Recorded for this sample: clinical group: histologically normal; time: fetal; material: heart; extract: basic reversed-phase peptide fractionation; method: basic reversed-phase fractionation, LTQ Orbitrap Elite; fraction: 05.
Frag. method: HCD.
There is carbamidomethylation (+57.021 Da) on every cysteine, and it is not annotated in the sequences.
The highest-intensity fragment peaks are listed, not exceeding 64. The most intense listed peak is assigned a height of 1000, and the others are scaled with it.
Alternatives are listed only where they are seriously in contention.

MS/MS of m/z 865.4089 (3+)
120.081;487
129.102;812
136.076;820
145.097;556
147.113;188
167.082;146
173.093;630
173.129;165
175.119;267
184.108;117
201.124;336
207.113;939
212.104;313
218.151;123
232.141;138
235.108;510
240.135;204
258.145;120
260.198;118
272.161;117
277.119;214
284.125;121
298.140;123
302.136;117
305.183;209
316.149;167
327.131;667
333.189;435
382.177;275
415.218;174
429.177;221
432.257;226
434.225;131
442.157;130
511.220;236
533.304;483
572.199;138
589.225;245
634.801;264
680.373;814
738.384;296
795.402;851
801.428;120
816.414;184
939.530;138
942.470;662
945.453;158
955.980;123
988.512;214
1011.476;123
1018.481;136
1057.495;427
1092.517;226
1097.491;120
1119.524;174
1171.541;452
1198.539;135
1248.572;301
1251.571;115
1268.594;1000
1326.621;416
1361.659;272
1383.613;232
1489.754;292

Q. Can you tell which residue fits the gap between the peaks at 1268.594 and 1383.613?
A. The difference is 115.019, which corresponds to aspartate (D), residue mass 115.027.

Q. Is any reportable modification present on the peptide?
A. None.

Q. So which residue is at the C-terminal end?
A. Residue: arginine (R).

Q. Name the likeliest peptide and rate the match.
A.
1. AYFEKVGDTSLDPNDFDFTVTGR | near certain

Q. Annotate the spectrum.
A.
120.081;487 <imm F>
129.102;812 <unassigned>
136.076;820 <imm Y>
145.097;556 <unassigned>
147.113;188 <unassigned>
167.082;146 <unassigned>
173.093;630 <unassigned>
173.129;165 <internal SL-CO>
175.119;267 <y1>
184.108;117 <internal PN-CO>
201.124;336 <internal SL>
207.113;939 <a2>
212.104;313 <internal PN>
218.151;123 <unassigned>
232.141;138 <y2>
235.108;510 <b2>
240.135;204 <internal EK-H2O>
258.145;120 <internal EK>
260.198;118 <unassigned>
272.161;117 <unassigned>
277.119;214 <internal FE>
284.125;121 <unassigned>
298.140;123 <internal SLD-H2O>
302.136;117 <unassigned>
305.183;209 <unassigned>
316.149;167 <internal SLD>
327.131;667 <internal DPN>
333.189;435 <y3>
382.177;275 <b3>
415.218;174 <unassigned>
429.177;221 <unassigned>
432.257;226 <y4>
434.225;131 <unassigned>
442.157;130 <internal DPND>
511.220;236 <b4>
533.304;483 <y5>
572.199;138 <unassigned>
589.225;245 <internal PNDFD>
634.801;264 <y11^2>
680.373;814 <y6>
738.384;296 <b6>
795.402;851 <b7>
801.428;120 <unassigned>
816.414;184 <unassigned>
939.530;138 <unassigned>
942.470;662 <y8>
945.453;158 <unassigned>
955.980;123 <unassigned>
988.512;214 <unassigned>
1011.476;123 <b9>
1018.481;136 <unassigned>
1057.495;427 <y9>
1092.517;226 <unassigned>
1097.491;120 <unassigned>
1119.524;174 <unassigned>
1171.541;452 <y10>
1198.539;135 <unassigned>
1248.572;301 <unassigned>
1251.571;115 <y11-NH3>
1268.594;1000 <y11>
1326.621;416 <b12>
1361.659;272 <unassigned>
1383.613;232 <y12>
1489.754;292 <unassigned>
Likely also present: TAVDSLVAYSVKIETNENNLESAK, charge 3, m/z 865.78; its peaks: 147.113 y1, 173.093 b2, 218.151 y2, 272.161 b3, 305.183 y3, 434.225 y4, 1018.481 y9, 1119.524 y10, 1248.572 y11, 1361.659 y12, 1489.754 y13